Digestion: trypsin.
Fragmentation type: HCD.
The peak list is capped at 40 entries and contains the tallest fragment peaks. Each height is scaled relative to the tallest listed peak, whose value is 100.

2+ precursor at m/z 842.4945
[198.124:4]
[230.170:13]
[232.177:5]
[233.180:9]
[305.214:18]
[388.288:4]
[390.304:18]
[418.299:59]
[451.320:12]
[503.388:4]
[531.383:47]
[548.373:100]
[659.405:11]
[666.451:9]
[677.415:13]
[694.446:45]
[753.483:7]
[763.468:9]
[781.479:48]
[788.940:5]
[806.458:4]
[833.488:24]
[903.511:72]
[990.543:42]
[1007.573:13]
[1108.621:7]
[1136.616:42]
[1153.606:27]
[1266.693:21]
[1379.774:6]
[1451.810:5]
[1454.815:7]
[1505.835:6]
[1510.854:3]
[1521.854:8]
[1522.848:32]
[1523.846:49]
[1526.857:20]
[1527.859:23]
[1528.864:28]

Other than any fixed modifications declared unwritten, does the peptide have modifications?
Yes, modified as follows: a TMTpro tag on the N-terminus and a TMTpro tag on K9.

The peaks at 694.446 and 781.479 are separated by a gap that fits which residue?
The separation is 87.033, consistent with serine (S) at residue mass 87.032.

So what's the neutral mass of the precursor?
1682.974 Da, obtained as 2 × (m/z − 1.00728).

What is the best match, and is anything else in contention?
[TMTpro]-LLYSPEEPK[TMTpro]
Match probability: 0.99
Other candidates: none in contention

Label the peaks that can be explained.
548.373	y(2)
903.511	y(5)
418.299	b(1)
781.479	b(4)
531.383	b(2)
694.446	b(3)
1136.616	b(7)
990.543	y(6)
1153.606	y(7)
833.488	parent-H2O 2+
1266.693	y(8)
390.304	a(1)
305.214	whole tag
1007.573	b(6)
677.415	y(3)
451.320	y(1)
659.405	y(3)-H2O
666.451	a(3)
763.468	b(4)-H2O
753.483	a(4)
1108.621	a(7)
806.458	y(4)
503.388	a(2)